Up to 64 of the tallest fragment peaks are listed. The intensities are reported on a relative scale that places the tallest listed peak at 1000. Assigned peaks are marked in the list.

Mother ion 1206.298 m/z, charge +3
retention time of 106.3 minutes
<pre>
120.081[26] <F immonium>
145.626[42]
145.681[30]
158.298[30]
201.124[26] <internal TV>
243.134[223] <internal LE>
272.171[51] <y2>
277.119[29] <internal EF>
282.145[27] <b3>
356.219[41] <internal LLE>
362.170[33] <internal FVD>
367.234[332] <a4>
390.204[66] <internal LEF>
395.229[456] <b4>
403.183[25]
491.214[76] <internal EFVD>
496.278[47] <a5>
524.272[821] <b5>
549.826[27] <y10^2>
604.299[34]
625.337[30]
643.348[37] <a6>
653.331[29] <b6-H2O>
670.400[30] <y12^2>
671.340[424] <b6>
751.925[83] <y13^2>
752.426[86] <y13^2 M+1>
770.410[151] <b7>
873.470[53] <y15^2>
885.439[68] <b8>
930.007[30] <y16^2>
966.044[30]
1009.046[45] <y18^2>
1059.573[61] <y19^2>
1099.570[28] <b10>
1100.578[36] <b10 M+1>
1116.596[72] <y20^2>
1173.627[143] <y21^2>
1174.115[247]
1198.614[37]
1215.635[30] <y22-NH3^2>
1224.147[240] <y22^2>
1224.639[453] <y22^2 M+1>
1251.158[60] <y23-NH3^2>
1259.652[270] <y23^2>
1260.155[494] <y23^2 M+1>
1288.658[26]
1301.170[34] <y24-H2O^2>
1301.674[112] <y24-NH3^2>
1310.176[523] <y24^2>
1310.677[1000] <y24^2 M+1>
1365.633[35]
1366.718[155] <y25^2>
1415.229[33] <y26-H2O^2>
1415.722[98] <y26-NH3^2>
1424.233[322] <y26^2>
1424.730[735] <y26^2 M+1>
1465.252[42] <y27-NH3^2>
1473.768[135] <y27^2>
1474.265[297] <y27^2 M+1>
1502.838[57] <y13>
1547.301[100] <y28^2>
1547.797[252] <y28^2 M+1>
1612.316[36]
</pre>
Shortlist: {"(pyro)-QGLLEFVDITATNNTSAIQDYLQQLTGARTVPR": "99%"}
Modified residues: cyclisation to pyroglutamate on the N-terminus; Chemical formula: C158H254N44O53; Monoisotopic mass: 3615.8533 Da; Precursor neutral mass: 3615.872 Da

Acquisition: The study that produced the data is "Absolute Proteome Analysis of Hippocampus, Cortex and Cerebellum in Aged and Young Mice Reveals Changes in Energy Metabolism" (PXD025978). Origin (species): Mus musculus. The protease here was trypsin. Data were collected with HCD fragmentation on Q Exactive HF.